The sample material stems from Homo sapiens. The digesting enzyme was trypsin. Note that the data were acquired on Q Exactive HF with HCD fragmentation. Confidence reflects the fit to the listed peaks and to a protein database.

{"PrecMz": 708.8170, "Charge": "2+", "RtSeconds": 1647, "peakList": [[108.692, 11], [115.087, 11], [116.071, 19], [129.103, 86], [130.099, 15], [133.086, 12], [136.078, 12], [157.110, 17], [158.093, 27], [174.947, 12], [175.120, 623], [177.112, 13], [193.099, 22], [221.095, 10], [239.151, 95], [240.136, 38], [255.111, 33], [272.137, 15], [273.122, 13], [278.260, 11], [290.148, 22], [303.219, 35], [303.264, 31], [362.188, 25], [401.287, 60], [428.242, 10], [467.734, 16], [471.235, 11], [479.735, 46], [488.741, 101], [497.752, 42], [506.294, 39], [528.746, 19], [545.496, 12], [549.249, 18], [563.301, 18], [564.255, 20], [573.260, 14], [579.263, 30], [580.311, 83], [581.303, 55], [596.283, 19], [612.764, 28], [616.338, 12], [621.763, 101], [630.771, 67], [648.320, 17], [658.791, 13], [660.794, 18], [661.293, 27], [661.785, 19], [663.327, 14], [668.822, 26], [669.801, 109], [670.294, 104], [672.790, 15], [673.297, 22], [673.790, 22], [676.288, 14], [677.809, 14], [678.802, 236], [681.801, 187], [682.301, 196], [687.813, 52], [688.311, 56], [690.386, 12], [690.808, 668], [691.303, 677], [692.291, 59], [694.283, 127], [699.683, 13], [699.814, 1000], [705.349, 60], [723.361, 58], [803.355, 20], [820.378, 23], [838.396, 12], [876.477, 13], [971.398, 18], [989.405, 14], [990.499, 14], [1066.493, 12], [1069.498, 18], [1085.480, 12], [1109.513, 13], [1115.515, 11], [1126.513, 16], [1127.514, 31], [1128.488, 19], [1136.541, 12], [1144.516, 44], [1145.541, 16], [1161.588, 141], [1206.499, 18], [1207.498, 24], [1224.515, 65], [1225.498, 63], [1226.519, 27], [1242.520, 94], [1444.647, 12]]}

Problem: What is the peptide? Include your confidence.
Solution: GYSDRDGYGRDR
Reliability: high, 99%
Lower-ranked matches: none

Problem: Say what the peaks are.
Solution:
immonium Y: 136.078
y1-H2O+: 157.110
y1-NH3+: 158.093
y1+: 175.120
a2+: 193.099
b2+: 221.095
y2-H2O+: 272.137
y2-NH3+: 273.122
y2+: 290.148
y6++: 362.188
y3-H2O+: 428.242
y8-H2O++: 488.741
y8++: 497.752
b10++: 564.255
b5+: 579.263
b11-H2O++: 612.764
b11++: 621.763
y5-H2O+: 648.320
b6-H2O+: 676.288
b6+: 694.283
p-H2O++: 699.814
y6-H2O+: 705.349
y6+: 723.361
y7-H2O+: 820.378
y7+: 838.396
b9+: 971.398
y9+: 1109.513
b10+: 1127.514
b11-H2O+: 1224.515
b11-NH3+: 1225.498
b11+: 1242.520

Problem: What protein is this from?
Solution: RNA-binding motif protein, X chromosome (RBMX, P38159), residues 259 to 270.

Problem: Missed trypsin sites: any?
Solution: Yes, 2; the enzyme did not cut after R5 and R10.

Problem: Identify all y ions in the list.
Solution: y1, y2, y6, y7, y8 and y9.